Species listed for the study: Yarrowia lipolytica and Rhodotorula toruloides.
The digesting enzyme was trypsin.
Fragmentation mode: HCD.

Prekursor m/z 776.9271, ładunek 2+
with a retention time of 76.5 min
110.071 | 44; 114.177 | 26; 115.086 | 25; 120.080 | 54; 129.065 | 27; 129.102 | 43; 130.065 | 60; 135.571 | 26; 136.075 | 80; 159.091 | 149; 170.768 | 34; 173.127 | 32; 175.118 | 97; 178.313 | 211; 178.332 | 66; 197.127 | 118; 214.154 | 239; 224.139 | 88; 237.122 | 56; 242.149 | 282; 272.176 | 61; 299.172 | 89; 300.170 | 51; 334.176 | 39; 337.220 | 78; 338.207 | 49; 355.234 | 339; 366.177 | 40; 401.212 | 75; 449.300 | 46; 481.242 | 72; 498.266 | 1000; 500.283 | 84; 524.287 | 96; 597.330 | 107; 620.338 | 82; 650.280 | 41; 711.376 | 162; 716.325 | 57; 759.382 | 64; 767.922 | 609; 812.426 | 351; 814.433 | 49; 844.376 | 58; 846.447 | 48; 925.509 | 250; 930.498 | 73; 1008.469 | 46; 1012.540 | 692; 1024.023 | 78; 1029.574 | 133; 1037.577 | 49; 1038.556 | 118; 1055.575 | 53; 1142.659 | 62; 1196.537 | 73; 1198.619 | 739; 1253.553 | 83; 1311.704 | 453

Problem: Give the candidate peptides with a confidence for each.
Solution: QLLWSLTNVPPER 0.99

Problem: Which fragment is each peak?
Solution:
imm W 159.091
y1 175.118
internal VP 197.127
a2 214.154
b2-H2O 224.139
b2 242.149
internal LW-CO 272.176
internal LW 300.170
b3-H2O 337.220
b3-NH3 338.207
b3 355.234
y3 401.212
y4-NH3 481.242
y4 498.266
internal LLWS 500.283
b4-NH3 524.287
y5 597.330
y6 711.376
p-H2O++ 767.922
y7 812.426
y8 925.509
y9 1012.540
b9-H2O 1037.577
b9-NH3 1038.556
y10 1198.619
y11 1311.704

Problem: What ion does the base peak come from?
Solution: Ion: y4. m/z: 498.266. Corresponds to the last 4 residues (PPER), charge 1+.